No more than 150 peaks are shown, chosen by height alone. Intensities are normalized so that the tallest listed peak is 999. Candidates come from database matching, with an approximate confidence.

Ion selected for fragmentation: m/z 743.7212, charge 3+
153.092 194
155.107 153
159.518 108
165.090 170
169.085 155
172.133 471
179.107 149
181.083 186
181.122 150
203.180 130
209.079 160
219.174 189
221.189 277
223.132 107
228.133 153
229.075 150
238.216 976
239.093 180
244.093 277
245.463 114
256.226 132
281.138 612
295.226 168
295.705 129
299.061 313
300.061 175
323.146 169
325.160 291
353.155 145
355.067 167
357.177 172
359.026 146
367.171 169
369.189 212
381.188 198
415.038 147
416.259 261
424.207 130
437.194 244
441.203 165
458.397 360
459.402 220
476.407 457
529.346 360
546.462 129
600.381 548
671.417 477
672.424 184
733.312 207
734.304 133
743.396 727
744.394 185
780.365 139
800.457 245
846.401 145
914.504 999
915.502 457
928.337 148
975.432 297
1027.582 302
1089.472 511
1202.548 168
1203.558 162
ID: TPGFSGADLENLLNEAALVAAR - 0.99
Chemical formula: C97H157N27O33
Calculated monoisotopic mass: 2228.1437 Da
Precursor error: -0.9 ppm
Source protein: ATP-dependent zinc metalloprotease FtsH (ftsH, A0ABN3ZFS3)
Protein's organism: Bacillus atrophaeus
Residues the ladder does not order: T1-D8, V19-R22
Explained peaks: y4 416.259, y5 529.346, y6 600.381, y7 671.417, y8 800.457, y9 914.504, y10 1027.582, b8 733.312, b9 846.401, b10 975.432, b11 1089.472, b12 1202.548, a3 228.133, internal-GAD 244.093, internal-LEN 357.177, y7 iso1 672.424, y9 iso1 915.502, b12 iso1 1203.558

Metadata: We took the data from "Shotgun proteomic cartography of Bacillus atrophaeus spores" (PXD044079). The sample originates from Bacillus atrophaeus ATCC 9372. Conditions of this sample: strain: ATCC 9372; material: spores; extract: SDS-PAGE single band, trypsin digest. Digestion of the proteins employed trypsin. These spectra were measured on Q Exactive HF.